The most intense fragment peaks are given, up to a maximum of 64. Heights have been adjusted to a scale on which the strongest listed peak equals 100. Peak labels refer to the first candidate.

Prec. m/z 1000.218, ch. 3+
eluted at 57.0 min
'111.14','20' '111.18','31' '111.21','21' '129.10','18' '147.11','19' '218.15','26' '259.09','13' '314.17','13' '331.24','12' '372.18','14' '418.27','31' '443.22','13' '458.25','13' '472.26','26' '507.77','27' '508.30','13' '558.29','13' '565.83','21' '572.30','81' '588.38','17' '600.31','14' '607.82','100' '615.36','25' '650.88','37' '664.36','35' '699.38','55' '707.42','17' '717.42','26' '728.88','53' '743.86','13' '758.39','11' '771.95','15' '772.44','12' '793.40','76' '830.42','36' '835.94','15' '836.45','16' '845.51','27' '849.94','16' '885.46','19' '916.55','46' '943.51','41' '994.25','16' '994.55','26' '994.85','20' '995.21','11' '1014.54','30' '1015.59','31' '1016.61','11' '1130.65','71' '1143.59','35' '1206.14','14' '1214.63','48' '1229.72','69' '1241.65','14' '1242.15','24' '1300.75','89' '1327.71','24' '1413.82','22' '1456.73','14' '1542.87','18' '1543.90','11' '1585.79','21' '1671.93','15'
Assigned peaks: 129.10 -> y1-H2O, 147.11 -> y1, 218.15 -> y2, 259.09 -> int. EE, 314.17 -> int. LAE, 331.24 -> y3, 372.18 -> int. LEE, 418.27 -> y4, 443.22 -> int. EALE, 472.26 -> b9^2, 507.77 -> b10^2, 565.83 -> y11^2, 572.30 -> b11^2, 588.38 -> y6, 600.31 -> b6, 607.82 -> b12^2, 615.36 -> y12^2, 650.88 -> y13^2, 664.36 -> b13^2, 699.38 -> b7, 707.42 -> y14^2, 717.42 -> y7, 728.88 -> b14^2, 771.95 -> y15^2, 793.40 -> b15^2, 830.42 -> b8, 845.51 -> y8, 849.94 -> b16^2, 885.46 -> b17^2, 916.55 -> y9, 943.51 -> b9, 994.55 -> precursor-NH3^3, 1014.54 -> b10, 1130.65 -> y11, 1143.59 -> b11, 1206.14 -> b23^2, 1214.63 -> b12, 1229.72 -> y12, 1241.65 -> b24^2, 1242.15 -> b24^2 M+1, 1300.75 -> y13, 1327.71 -> b13, 1413.82 -> y14, 1456.73 -> b14, 1542.87 -> y15, 1585.79 -> b15, 1671.93 -> y16
Match: VSRDAAVMLAEALEEIAVDVAKEAVSLAK
How sure: secure
Explained intensity: 84%; Bonds covered: 22 of 28; Protein match: Archaeal histone B (HMmB, Q6LXK3); Protein positions: 21-49; Organism: Methanococcus maripaludis; Precursor neutral mass: 2997.632 Da

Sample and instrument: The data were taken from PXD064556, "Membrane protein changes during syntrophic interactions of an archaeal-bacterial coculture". Species listed for the study: Nitratidesulfovibrio vulgaris str. Hildenborough and Methanococcus maripaludis S2. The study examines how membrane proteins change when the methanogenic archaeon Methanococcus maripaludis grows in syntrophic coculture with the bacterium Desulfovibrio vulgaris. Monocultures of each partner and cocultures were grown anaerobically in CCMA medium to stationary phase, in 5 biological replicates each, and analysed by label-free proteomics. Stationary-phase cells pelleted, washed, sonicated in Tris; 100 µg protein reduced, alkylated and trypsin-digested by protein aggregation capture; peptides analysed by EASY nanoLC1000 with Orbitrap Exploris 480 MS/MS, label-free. The sample: material: whole cells; medium: CCMA medium, anaerobic, 37 °C; time: stationary phase. Protein cleavage by trypsin. Recorded with HCD fragmentation (instrument: Orbitrap Exploris 480).